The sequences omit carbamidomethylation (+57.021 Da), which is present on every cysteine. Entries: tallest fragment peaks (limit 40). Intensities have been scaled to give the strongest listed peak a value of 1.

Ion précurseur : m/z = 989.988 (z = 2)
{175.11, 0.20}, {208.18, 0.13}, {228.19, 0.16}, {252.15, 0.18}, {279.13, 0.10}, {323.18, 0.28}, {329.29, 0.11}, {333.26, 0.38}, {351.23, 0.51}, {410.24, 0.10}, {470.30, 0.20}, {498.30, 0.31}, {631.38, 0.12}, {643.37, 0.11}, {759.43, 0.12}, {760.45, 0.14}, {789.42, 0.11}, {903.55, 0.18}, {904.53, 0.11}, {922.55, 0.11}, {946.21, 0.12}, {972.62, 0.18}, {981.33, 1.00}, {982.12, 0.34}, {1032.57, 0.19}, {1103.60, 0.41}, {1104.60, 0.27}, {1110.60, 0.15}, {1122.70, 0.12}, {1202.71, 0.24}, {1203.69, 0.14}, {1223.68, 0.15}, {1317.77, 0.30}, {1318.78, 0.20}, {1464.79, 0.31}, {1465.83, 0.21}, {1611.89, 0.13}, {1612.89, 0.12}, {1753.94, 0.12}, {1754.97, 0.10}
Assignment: QPAAFFDVAENSAGSLAQR
Estimated probability: 99%
Molecular formula: C86H131N25O29 | Theoretical neutral mass: 1977.9545 Da | Explained intensity: 71% | Bonds covered: 11 of 18 | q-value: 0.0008 | Taxon: Trypanosoma brucei | Residues the ladder does not order: Q1-P2, S12-A13, G14-Q18
What each peak is: parent-18^2+ (981.33) | b4-17 (351.23) | y11 (1103.60) | y14 (1464.79) | b5-17 (498.30) | y13 (1317.77) | y11 iso1 (1104.60) | y12 (1202.71) | y14 iso1 (1465.83) | y4-17 (470.30) | y1 (175.11) | y13 iso1 (1318.78) | y10 (1032.57) | y9 (903.55) | y12 iso1 (1203.69) | b7-17 (760.45) | y15 (1611.89) | b2-18 (208.18) | b7-18 (759.43) | y17 (1753.94) | y15 iso1 (1612.89) | y6 (631.38) | y9 iso1 (904.53) | y8 (789.42) | y17 iso1 (1754.97) | b3-18 (279.13)

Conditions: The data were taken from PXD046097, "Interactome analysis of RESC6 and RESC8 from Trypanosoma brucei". Derived from Trypanosoma brucei. Digestion was done with trypsin. The instrument in this experiment was Orbitrap Fusion Lumos; ions were fragmented by HCD. Fragments were measured at unit resolution, so match them within 0.5 m/z.